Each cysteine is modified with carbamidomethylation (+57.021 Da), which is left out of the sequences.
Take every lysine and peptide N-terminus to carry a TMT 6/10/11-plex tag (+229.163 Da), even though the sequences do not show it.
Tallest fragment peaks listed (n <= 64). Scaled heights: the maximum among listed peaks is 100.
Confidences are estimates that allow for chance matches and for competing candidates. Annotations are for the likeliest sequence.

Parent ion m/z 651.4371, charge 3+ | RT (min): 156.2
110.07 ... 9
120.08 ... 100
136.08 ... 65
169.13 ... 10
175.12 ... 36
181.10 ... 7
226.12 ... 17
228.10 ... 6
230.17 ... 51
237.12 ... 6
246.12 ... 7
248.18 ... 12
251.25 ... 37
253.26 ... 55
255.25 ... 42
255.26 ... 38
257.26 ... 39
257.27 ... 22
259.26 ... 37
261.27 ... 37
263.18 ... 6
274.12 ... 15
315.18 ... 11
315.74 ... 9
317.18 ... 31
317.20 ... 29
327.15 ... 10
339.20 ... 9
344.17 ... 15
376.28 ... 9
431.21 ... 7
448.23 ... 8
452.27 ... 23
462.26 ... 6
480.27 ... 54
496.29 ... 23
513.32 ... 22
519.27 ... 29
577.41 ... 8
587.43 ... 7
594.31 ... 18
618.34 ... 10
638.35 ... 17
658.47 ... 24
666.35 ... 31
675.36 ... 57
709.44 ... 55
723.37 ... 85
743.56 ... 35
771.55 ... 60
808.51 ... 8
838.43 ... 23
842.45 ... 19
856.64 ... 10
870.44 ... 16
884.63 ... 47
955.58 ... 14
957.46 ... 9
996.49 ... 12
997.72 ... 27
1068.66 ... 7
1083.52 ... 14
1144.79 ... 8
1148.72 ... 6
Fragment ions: immonium F (120.08) | y1 (175.12) | whole tag (230.17) | PQL internal (339.20) | y4-NH3 (496.29) | y4 (513.32) | b1 (587.43) | b2 (658.47) | y6 (709.44) | a3 (743.56) | b3 (771.55) | y7 (808.51) | a4 (856.64) | b4 (884.63) | y8 (955.58) | b5 (997.72) | y9 (1068.66) | b6 (1144.79)
First choice: KAIIIFVPVPQLR
Estimated probability: 99%
Not ruled out: nothing close
PTMs: only the fixed ones
Formula: C89[13C]8H164N20[15N]2O19
Calculated monoisotopic mass: 1951.2752 Da
Error: +7.3 ppm
Bond coverage: 9 of 12
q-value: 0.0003
Protein: 40S ribosomal protein S7 (MGAL_10B002301, A0A8B6BRR2)
Position in protein: 57-69
Taxon: Mytilus galloprovincialis
Observed mass: 1951.289 Da
Order not shown by the fragments: P8-V9, P10-L12
Likely also present: SYWGFSGTYGVASWR (3+, m/z 651.66): y3 (448.23) | b2 (480.27) | y4 (519.27) | y5 (618.34) | b3 (666.35) | y6 (675.36) | b4 (723.37) | y7 (838.43) | b5 (870.44) | y9 (996.49) | y10 (1083.52)

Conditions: This one is from Mytilus galloprovincialis. The sample: material: oocytes; multiplexed conditions: seawater control, DMSO 1.5 M, ethylene glycol 1.5 M, each cryoprotectant with flash freezing or monitored slow freezing; fraction: 8. Enzymatic digestion was performed using trypsin. Instrument = LTQ Orbitrap Elite.